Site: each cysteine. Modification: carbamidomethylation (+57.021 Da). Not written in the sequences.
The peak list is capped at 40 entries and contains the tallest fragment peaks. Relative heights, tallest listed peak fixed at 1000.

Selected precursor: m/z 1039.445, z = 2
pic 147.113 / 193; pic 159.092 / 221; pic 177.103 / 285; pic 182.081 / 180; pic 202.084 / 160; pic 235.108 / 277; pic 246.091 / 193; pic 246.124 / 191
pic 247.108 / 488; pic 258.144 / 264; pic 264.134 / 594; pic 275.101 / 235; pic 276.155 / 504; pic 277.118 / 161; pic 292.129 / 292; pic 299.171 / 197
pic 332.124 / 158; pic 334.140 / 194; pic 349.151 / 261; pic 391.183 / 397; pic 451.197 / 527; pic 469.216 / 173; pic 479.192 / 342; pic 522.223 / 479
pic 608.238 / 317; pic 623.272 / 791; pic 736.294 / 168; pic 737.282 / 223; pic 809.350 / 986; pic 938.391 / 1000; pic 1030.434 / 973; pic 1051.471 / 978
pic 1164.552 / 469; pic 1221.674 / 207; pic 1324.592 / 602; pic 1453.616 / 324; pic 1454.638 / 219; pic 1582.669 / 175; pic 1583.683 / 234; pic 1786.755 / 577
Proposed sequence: QYGFEECIIEWTMDEK
Confidence: very strong, 99%
Modifications: only the fixed ones; Calculated mass: 2076.8809 Da; Cleavages seen: 13 of 15; Protein: Chitin-binding type-4 domain-containing protein (NEMVEDRAFT_v1g207332, A7S605); Location: 43-58; Observed mass: 2076.875 Da
Peak annotations: 147.113 is y1, 276.155 is y2, 391.183 is y3, 522.223 is y4, 623.272 is y5, 809.350 is y6, 938.391 is y7, 1051.471 is y8, 1164.552 is y9, 1324.592 is y10, 1582.669 is y12, 1786.755 is y14, 292.129 is b2, 349.151 is b3, 258.144 is y2-H2O, 275.101 is b2-NH3, 332.124 is b3-NH3, 479.192 is b4-NH3, 608.238 is b5-NH3, 736.294 is b6-H2O, 737.282 is b6-NH3, 264.134 is a2, 1030.434 is precursor-H2O++, 277.118 is internal FE, 334.140 is internal GFE, 159.092 is Imm-W, 1583.683 is y12 iso1

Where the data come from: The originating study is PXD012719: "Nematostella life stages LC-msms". Sample organism: Nematostella vectensis. Proteins were cut into peptides with trypsin. Data acquired on Q Exactive. These are deconvoluted peaks, so an ion of higher charge, the precursor included, can appear at its 1+ m/z.